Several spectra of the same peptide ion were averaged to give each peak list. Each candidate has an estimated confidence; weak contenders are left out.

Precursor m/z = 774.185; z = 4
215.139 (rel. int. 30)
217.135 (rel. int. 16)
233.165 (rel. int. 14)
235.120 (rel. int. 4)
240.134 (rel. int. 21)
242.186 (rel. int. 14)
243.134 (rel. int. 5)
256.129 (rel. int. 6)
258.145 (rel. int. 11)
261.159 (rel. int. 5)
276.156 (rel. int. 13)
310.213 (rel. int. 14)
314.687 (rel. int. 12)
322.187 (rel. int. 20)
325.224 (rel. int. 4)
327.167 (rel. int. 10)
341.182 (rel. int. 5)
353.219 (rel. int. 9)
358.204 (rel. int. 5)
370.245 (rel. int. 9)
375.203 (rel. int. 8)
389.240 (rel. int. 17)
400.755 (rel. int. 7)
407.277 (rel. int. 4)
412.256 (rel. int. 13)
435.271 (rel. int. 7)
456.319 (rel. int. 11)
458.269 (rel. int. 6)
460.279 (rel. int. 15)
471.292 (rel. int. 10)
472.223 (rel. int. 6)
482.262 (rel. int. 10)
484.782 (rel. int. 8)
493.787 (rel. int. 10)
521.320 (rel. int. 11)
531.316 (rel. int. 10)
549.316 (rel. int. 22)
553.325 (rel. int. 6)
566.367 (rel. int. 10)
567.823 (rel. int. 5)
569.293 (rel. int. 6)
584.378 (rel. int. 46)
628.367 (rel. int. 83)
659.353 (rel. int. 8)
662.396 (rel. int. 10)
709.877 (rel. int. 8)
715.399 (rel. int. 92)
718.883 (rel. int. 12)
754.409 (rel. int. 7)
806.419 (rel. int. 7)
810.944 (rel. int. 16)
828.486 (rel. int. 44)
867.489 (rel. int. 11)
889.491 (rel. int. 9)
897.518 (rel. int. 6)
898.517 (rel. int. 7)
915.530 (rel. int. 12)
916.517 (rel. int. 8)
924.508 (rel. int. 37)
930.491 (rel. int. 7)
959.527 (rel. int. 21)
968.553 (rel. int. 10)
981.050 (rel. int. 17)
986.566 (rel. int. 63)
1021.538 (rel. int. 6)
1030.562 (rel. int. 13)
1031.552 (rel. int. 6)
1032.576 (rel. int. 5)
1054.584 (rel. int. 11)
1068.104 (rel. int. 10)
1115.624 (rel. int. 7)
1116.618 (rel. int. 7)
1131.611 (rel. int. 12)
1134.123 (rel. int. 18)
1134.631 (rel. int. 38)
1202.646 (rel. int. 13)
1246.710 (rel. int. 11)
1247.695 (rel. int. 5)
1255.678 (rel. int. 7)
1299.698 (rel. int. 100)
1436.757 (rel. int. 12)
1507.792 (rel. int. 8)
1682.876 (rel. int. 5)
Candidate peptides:
- ITLKQPFSAFINILAHPATAMISPAALEK (near certain, 99%)
PTMs: none
Elemental formula: C144H233N35O38S
Calculated monoisotopic mass: 3092.7096 Da
Protein match: Glutathione-binding protein GsiB (gsiB, P75797)
Location: 145-173
Organism: Escherichia coli
Identified fragments: 215.139: b2, 233.165: internal-FI-CO, 235.120: internal-HP, 240.134: internal-PAA, 242.186: internal-LK, 243.134: internal-LE, 256.129: internal-SPA, 258.145: y2-H2O, 261.159: internal-FI, 276.156: y2, 310.213: b3-H2O, 314.687: y6++, 322.187: internal-LAH, 327.167: internal-SPAA, 341.182: internal-PATA, 353.219: internal-PAAL, 358.204: y7++, 370.245: internal-LKQ, 375.203: internal-FIN, 389.240: y3, 412.256: internal-NILA, 435.271: internal-ILAH, 456.319: b4, 458.269: b8++, 460.279: y4, 471.292: internal-TLKQ, 472.223: internal-PATAM, 482.262: internal-PAALE, 484.782: b9-H2O++, 493.787: b9++, 531.316: y5, 566.367: b5-H2O, 584.378: b5, 628.367: y6, 709.877: y14-H2O++, 715.399: y7, 718.883: y14++, 810.944: y16++, 867.489: y17++, 897.518: b8-H2O, 898.517: b8-H2O M+1, 915.530: b8, 924.508: y18++, 959.527: y9, 968.553: b9-H2O, 981.050: y19++, 986.566: b9, 1030.562: y10, 1031.552: y10 M+1, 1054.584: y20++, 1068.104: b20++, 1115.624: b10-H2O, 1116.618: b10-NH3, 1131.611: y11, 1202.646: y12, 1246.710: b11, 1247.695: b11 M+1, 1255.678: y24++, 1299.698: y13, 1436.757: y14, 1507.792: y15

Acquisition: This one is from Escherichia coli. These are HCD spectra.